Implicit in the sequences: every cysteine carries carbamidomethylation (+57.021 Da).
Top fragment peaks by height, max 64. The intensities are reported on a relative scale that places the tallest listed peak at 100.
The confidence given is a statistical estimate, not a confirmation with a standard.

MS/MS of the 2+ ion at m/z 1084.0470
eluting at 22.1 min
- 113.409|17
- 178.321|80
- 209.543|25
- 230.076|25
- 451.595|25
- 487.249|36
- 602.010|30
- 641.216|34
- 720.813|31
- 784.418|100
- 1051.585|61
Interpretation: DNVSETVNSAVPAVPVTPENK
Match confidence: toss-up, 60%
Runners-up: other (toss-up, 40%)
Observed mass: 2166.079 Da
Annotated peaks: 230.076 b2; 487.249 y4; 784.418 y7; 1051.585 y10

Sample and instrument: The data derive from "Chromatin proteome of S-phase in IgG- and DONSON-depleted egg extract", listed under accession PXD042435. The sample under study is from Xenopus laevis. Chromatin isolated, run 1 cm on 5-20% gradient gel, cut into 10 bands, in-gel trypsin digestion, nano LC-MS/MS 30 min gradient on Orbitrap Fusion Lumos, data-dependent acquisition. Recorded for this sample: material: egg extract replicating chromatin; fraction: band 05. Proteolysis: trypsin. The data come from Orbitrap Fusion Lumos.